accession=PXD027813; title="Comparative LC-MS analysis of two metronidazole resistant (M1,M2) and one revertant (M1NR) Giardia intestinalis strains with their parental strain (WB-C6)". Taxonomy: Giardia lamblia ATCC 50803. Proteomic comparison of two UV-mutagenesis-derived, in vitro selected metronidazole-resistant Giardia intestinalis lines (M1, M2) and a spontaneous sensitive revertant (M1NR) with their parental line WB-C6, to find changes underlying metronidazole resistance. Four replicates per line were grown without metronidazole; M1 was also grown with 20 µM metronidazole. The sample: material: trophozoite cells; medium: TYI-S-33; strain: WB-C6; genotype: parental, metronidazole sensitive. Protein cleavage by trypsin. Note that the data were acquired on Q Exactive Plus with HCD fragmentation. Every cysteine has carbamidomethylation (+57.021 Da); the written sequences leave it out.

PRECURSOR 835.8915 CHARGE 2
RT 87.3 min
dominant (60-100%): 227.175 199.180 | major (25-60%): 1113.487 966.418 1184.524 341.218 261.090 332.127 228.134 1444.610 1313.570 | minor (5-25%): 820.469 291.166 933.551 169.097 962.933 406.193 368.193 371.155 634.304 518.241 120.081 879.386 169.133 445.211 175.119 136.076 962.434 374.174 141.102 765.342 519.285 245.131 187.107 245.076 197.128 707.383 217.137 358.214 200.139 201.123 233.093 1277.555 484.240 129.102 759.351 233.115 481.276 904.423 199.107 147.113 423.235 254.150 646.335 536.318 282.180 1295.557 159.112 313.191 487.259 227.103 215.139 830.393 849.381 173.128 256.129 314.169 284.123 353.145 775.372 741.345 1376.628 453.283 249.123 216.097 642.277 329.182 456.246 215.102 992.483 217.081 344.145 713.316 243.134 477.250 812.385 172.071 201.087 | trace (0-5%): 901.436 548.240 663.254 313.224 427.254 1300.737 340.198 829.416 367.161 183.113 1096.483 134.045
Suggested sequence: ILMEAFSNMDIDGSK
Certainty: high, 99%
Elemental formula: C71H115N17O25S2 | Monoisotopic mass: 1669.7691 Da | Bond coverage: 11 of 14 | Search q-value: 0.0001 | Source protein: Uncharacterized protein (GL50803_0021628, A8BHN6) | Order not shown by the fragments: D10-I11, G13-S14
Peaks accounted for:
y1+	147.113
y3+	291.166
y4+	406.193
y6+	634.304
y7+	765.342
y8+	879.386
y9+	966.418
y10+	1113.487
y11+	1184.524
y12+	1313.570
y13+	1444.610
b2+	227.175
b3+	358.214
b4+	487.259
y1-H2O+	129.102
y7-H2O++	374.174
y10-H2O++	548.240
y12-H2O+	1295.557
a2+	199.180
internal EA	201.087
internal LM-CO	217.137
internal LM	245.131
internal ME	261.090
internal MEA	332.127
internal DID	344.145
internal LMEA	445.211
immonium F	120.081